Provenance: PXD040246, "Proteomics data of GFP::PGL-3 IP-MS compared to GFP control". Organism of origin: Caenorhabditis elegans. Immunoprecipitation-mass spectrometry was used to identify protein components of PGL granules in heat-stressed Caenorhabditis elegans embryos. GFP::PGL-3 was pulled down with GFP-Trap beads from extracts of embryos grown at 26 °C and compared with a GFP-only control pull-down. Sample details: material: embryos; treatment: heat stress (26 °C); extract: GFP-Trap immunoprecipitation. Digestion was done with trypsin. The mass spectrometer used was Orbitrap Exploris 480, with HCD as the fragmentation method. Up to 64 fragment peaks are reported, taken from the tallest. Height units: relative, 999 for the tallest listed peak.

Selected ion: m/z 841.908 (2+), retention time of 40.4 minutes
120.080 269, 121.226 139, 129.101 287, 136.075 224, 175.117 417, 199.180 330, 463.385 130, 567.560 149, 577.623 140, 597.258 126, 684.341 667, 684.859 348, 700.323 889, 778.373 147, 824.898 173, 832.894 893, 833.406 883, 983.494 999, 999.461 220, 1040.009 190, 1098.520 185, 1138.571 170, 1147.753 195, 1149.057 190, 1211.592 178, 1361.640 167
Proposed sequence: EADRIDGIEQYAFR, fairly confident
Theoretical neutral mass: 1681.8060 Da | Protein match: T-complex protein 1 subunit epsilon (cct-5, P47209) | Species: Caenorhabditis elegans | Observed mass: 1681.801 Da | Residues whose order the peaks leave open: E1-R4, G7-E9, Q10-A12
Fragment matches: {"175.117": "y1 +R", "684.341": "y5", "983.494": "y8 +GIE", "1098.520": "y9 +D", "1211.592": "y10 +I", "700.323": "b6", "999.461": "b9 +GIE", "1361.640": "b12 +QYA", "832.894": "p-H2O^2", "833.406": "p-NH3^2", "120.080": "Imm-F", "136.075": "Imm-Y"}